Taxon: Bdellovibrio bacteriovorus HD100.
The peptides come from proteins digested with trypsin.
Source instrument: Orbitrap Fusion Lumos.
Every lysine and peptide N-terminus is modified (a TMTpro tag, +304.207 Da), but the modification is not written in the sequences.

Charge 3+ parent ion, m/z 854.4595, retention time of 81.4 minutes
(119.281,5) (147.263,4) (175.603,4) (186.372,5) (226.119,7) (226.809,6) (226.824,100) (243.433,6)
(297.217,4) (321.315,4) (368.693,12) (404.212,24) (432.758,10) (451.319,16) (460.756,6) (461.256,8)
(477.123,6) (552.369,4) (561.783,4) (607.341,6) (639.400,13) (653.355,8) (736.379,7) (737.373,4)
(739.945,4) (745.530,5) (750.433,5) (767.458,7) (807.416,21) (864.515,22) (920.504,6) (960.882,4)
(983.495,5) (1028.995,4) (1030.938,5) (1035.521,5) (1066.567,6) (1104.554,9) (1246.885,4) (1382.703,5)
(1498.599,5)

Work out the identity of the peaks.
451.32: y1; 552.37: y2; 639.40: y3; 767.46: y4; 864.52: y5; 432.76: y5^2; 1066.57: y7; 607.34: b3; 736.38: b4; 807.42: b5; 920.50: b6; 1035.52: b7; 1382.70: b10; 750.43: y4-17; 1104.55: b8-18

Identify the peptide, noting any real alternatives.
SSQEALDSFLLDSPQSTK
Confidence: very strong

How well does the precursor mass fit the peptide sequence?
By calculation the m/z is 854.4579, which means an error of +1.9 ppm.

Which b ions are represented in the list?
b3, b4, b5, b6, b7 and b10.

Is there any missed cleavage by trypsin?
Count: 0.

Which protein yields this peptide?
Uncharacterized protein (Bd2846, Q6MJD3), residues 109 to 126.